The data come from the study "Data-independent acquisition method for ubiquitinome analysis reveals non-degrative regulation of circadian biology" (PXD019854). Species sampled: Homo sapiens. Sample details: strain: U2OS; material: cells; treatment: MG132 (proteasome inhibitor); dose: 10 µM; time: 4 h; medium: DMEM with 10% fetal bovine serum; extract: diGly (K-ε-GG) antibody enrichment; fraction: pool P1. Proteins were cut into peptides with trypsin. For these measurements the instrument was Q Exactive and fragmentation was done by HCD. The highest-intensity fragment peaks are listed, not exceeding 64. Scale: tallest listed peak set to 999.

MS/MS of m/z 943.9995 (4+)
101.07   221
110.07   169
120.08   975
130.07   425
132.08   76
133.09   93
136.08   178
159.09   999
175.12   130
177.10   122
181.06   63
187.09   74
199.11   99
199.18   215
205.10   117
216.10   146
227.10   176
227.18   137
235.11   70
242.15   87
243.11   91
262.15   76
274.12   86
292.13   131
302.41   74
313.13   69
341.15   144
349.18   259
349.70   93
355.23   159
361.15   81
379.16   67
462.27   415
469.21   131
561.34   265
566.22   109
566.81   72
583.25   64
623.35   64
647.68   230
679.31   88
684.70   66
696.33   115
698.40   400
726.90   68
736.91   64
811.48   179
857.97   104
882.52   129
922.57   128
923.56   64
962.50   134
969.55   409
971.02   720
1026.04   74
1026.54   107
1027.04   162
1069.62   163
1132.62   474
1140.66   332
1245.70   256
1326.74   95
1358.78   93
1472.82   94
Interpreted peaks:
ion	m/z
y1	175.12
y2	262.15
y3	349.18
y4	462.27
y5	561.34
y6	698.40
y6^2	349.70
y7	811.48
y8	882.52
y9	969.55
y10	1132.62
y10^2	566.81
y11	1245.70
y11^2	623.35
y12	1358.78
y13	1472.82
y13^2	736.91
y15^2	857.97
y17^2	971.02
y17^3	647.68
b2	227.18
b3	355.23
b9	1069.62
b10	1140.66
b11	1326.74
y17-NH3^2	962.50
y18-H2O^2	1026.04
y18-NH3^2	1026.54
b13-H2O^2	726.90
a2	199.18
internal GF-CO	177.10
internal PE-CO	199.11
internal GF	205.10
internal SQ	216.10
internal PE	227.10
internal FS	235.11
internal LQ	242.15
internal NQ	243.11
internal WS	274.12
internal SGF	292.13
internal PEN	341.15
internal SGFS	379.16
internal QPEN	469.21
internal PENQN	583.25
internal PENQNL	696.33
immonium Q	101.07
immonium H	110.07
immonium F	120.08
immonium Y	136.08
immonium W	159.09
y18-NH3^2 M+1	1027.04
Shortlist:
#1 LLQIFHGLFAWSGFSQPENQNLLYSALHVLSSR - 0.99
Chemical formula: C176H262N46O47 | Monoisotopic mass: 3771.9525 Da | Explained intensity: 88% | Observed mass: 3771.969 Da | Order taken from the database: I4-F9, S12-Q16, P17-E18, N19-Q20